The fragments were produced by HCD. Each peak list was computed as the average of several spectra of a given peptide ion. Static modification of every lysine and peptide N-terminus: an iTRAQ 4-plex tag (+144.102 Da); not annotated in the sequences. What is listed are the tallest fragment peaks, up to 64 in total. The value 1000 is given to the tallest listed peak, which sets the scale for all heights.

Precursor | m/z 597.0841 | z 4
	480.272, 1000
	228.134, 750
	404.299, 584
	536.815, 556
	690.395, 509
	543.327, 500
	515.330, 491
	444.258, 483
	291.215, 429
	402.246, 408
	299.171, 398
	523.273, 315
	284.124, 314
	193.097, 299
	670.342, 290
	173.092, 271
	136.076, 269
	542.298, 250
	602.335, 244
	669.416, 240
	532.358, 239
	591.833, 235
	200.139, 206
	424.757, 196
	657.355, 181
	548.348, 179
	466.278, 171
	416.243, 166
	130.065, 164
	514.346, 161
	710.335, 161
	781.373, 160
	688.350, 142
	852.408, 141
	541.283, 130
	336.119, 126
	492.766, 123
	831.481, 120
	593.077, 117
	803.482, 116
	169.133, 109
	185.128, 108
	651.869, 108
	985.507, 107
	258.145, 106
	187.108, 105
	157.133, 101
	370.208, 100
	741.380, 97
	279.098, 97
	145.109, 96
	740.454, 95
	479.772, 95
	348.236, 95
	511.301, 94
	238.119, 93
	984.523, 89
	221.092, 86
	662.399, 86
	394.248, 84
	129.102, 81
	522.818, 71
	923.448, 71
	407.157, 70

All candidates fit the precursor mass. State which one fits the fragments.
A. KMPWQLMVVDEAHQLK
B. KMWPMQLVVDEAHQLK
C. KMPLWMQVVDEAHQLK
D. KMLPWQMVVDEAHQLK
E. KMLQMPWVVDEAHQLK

KMPWQLMVVDEAHQLK (A). Matching the b and y ions to the spectrum gives 17 for A, 14 for B, 12 for C, 14 for D and 12 for E.

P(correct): 0.99
Ions assigned: 145.109 -> whole tag | 291.215 -> y1 | 404.299 -> y2 | 416.243 -> b4++ | 480.272 -> b5++ | 492.766 -> y7++ | 514.346 -> y3-H2O | 515.330 -> y3-NH3 | 532.358 -> y3 | 536.815 -> b6++ | 542.298 -> y8++ | 548.348 -> b2 | 591.833 -> y9++ | 602.335 -> b7++ | 651.869 -> b8++ | 657.355 -> y10++ | 669.416 -> y4 | 740.454 -> y5 | 803.482 -> a4 | 831.481 -> b4 | 984.523 -> y7